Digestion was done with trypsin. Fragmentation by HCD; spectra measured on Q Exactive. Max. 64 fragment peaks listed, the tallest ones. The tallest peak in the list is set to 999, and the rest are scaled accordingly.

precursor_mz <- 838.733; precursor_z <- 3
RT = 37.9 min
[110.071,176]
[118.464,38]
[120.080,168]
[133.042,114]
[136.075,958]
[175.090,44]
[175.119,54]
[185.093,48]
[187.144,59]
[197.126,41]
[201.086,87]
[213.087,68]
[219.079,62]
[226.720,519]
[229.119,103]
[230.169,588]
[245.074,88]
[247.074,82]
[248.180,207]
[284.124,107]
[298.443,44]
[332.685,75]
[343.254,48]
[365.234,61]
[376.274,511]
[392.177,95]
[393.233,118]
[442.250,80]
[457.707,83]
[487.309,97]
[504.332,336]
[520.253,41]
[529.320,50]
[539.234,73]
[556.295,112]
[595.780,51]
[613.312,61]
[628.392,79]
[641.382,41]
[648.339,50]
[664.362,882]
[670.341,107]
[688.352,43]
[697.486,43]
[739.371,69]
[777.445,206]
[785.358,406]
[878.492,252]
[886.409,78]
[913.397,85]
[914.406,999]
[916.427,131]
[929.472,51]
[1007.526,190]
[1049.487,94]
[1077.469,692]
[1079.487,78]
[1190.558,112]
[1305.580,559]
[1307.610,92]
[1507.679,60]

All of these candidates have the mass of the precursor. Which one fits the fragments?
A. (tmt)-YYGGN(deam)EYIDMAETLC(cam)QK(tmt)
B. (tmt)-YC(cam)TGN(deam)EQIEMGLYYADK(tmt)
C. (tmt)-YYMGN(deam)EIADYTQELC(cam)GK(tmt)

A.

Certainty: 99%
Peak assignments:
b6+: 914.41
immonium Y: 136.08
y3+: 664.36
b7+: 1077.47
cleaved tag: 230.17
b9+: 1305.58
y1+: 376.27
b5+: 785.36
y2+: 504.33
y5+: 878.49
y4+: 777.45
y6+: 1007.53
b1+: 393.23
immonium C(cam): 133.04
b2+: 556.30
b8+: 1190.56
b4+: 670.34
internal ID: 229.12
y2-NH3+: 487.31
internal YID: 392.18
a7+: 1049.49
y9-NH3+: 1307.61
internal N(deam)E: 245.07
internal AE: 201.09
internal DM: 247.07
a6+: 886.41
y3++: 332.69
internal DM-CO: 219.08
b3+: 613.31
a1+: 365.23